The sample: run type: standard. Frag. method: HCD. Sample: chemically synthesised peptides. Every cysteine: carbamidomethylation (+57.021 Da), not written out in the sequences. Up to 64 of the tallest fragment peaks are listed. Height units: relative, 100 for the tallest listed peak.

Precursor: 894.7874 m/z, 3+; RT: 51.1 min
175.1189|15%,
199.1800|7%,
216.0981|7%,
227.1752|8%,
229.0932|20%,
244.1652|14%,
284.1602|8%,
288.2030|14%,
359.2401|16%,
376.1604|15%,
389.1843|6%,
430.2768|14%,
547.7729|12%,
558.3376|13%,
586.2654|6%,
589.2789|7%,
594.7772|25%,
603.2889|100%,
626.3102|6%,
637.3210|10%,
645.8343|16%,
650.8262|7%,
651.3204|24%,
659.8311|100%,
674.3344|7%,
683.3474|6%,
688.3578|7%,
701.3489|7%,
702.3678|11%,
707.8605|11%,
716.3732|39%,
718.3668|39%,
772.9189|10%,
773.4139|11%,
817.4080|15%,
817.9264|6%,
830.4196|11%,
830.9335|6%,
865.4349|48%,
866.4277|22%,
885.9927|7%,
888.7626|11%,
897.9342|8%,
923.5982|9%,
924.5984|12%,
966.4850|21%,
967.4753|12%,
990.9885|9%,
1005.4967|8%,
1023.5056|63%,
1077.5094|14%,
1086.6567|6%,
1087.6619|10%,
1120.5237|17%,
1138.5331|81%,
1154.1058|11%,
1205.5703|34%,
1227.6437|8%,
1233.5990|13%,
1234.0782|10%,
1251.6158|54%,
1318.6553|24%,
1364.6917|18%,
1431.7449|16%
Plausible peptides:
1. NNFGVREPYQILLDGTFCQAALR (secure)
Modifications: only the fixed ones
Molecular formula: C119H184N34O35S
Mass error: +0.7 ppm
Intensity explained: 78%
Residues whose order the peaks leave open: G4-R6, E7-Y9
Fragment matches: 659.8311 (b11++), 603.2889 (b10++), 1138.5331 (y10), 1023.5056 (y9), 1251.6158 (y11), 865.4349 (y7), 718.3668 (y6), 716.3732 (b12++), 1205.5703 (b10), 594.7772 (b10-NH3++), 1318.6553 (b11), 651.3204 (b11-NH3++), 966.4850 (y8), 229.0932 (b2), 1364.6917 (y12), 1120.5237 (y10-H2O), 1431.7449 (b12), 359.2401 (y3), 376.1604 (b3), 175.1189 (y1), 430.2768 (y4), 1077.5094 (b9), 288.2030 (y2), 1233.5990 (y11-H2O), 558.3376 (y5), 1154.1058 (y20++), 707.8605 (b12-NH3++), 773.4139 (b13++ isotope), 772.9189 (b13++), 1005.4967 (y9-H2O), 227.1752 (internal IL), 1227.6437 (y21++), 688.3578 (b6), 650.8262 (b11-H2O++), 674.3344 (y12-NH3++), 199.1800 (internal IL-CO), 626.3102 (y11++), 389.1843 (internal PYQ)